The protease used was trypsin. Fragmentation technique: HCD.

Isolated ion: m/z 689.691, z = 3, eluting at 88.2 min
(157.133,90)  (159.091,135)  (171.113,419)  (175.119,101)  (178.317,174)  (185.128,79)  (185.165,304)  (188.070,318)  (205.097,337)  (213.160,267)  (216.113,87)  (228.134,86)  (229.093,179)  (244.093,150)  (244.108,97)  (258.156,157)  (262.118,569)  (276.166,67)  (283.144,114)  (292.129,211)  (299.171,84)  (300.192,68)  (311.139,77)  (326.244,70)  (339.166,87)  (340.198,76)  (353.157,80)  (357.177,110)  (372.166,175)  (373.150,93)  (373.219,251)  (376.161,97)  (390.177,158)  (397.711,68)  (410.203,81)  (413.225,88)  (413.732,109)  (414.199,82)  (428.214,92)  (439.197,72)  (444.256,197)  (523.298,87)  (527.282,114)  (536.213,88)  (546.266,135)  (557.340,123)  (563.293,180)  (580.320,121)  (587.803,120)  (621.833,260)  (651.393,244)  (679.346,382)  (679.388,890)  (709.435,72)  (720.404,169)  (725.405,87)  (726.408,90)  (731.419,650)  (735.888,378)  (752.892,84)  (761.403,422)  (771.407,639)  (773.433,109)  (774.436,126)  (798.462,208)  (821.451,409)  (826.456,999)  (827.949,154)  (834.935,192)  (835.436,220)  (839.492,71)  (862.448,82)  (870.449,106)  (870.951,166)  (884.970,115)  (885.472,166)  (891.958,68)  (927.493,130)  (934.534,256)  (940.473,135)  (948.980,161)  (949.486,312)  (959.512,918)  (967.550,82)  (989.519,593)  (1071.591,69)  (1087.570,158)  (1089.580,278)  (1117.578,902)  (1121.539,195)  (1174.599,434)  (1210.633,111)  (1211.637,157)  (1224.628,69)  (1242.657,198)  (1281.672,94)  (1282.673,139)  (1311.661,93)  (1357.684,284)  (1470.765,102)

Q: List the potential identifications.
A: AVNNFPISHQPMPAQFIR (confidence 0.99)

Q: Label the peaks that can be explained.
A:
- y1 +R, 175.119
- y6, 731.419
- y8 +PM, 959.512
- y9 +Q, 1087.570
- y10 +H, 1224.628
- y11 +S, 1311.661
- y13++ +PI, 761.403
- y14++ +F, 834.935
- y15++ +N, 891.958
- y16++ +N, 948.980
- b2 +AV, 171.113
- b5 +NNF, 546.266
- y13-NH3++, 752.892
- y16-NH3++, 940.473
- int SHQ, 353.157
- int NNF, 376.161
- int PISHQ, 563.293
- y14++ 13C, 835.436
- y16++ 13C, 949.486
Probable co-eluting peptide: AVENLALDGGGHLTYLAPTR (3+, m/z 690.03): y2 276.166, y3 373.219, b4 414.199, y4 444.256, b5 527.282, y5 557.340, y6 720.404, y7 821.451, y8 934.534, y9 1071.591, y12 1242.657, y13 1357.684, y14 1470.765